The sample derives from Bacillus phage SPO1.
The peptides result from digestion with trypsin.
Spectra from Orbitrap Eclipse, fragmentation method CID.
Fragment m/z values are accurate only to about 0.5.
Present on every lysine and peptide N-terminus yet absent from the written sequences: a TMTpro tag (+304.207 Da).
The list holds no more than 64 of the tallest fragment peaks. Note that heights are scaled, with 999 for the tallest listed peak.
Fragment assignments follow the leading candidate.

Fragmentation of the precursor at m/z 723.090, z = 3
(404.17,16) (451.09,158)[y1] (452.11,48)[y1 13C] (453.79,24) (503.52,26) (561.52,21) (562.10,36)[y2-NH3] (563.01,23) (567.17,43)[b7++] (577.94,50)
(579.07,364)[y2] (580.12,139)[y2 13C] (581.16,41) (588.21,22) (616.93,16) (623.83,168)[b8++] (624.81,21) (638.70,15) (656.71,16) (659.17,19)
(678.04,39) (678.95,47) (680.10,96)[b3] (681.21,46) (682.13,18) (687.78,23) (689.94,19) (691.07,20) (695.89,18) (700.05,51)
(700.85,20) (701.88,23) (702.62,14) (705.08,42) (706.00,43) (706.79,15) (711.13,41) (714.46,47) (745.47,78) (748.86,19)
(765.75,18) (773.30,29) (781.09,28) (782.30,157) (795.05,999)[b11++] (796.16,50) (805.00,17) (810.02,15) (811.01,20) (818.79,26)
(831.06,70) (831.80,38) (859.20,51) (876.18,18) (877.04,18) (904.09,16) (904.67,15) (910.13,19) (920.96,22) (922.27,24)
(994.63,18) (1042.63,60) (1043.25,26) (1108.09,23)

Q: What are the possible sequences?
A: LYVPVEQIDQVQK
ID confidence: 99%
Next best: none

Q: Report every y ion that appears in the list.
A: y1 and y2.